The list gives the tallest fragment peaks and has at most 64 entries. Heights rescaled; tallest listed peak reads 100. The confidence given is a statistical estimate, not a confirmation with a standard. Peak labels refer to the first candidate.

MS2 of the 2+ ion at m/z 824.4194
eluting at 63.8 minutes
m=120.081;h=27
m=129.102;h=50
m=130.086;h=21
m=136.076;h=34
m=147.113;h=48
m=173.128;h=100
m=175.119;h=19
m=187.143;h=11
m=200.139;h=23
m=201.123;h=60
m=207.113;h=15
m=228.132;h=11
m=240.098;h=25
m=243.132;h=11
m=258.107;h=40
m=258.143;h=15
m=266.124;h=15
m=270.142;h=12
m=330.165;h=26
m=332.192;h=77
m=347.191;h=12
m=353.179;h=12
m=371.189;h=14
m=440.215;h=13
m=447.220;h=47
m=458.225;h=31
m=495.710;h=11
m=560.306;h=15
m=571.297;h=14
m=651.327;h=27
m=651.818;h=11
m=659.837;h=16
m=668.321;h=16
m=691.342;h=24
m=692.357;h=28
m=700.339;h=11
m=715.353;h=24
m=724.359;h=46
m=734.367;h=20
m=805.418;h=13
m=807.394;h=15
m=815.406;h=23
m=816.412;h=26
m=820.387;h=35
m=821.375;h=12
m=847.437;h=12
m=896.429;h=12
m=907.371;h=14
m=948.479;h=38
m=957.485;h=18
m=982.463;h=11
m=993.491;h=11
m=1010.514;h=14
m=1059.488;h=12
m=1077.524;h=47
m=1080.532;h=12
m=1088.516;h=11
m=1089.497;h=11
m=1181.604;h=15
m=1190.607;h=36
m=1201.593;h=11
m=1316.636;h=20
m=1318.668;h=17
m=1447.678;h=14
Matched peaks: 147.113 y1 | 332.192 y3 | 447.220 y4 | 560.306 y5 | 691.342 y6 | 820.387 y7 | 948.479 y8 | 1077.524 y9 | 1190.607 y10 | 1318.668 y11 | 659.837 y11 2+ | 724.359 y12 2+ | 201.123 b2 | 330.165 b3 | 458.225 b4 | 957.485 b8 | 1088.516 b9 | 1316.636 b11 | 129.102 y1-H2O | 130.086 y1-NH3 | 258.143 y2-NH3 | 651.327 y11-NH3 2+ | 715.353 y12-H2O 2+ | 440.215 b4-H2O | 173.128 a2 | 815.406 parent-H2O 2+ | 240.098 int(EQ-H2O) | 243.132 int(IE) | 258.107 int(EQ) | 353.179 int(IEQ-H2O) | 371.189 int(IEQ)
Assignment: SIEQLEKEMLN[Deamidated]GQK
ID confidence: 0.99
PTMs: deamidation on N11
Theoretical neutral mass: 1646.8185 Da
Backbone bonds with an ion: 11 of 13
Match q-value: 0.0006
Precursor neutral mass: 1646.824 Da
Residues the ladder does not order: S1-I2, G12-Q13

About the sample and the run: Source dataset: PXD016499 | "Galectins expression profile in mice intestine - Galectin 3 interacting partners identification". Taxonomy: Mus musculus. Experimental condition: strain: C57BL/6; material: jejunum enterocytes. The protein sample was treated with trypsin for digestion. MS/MS fragmentation: HCD.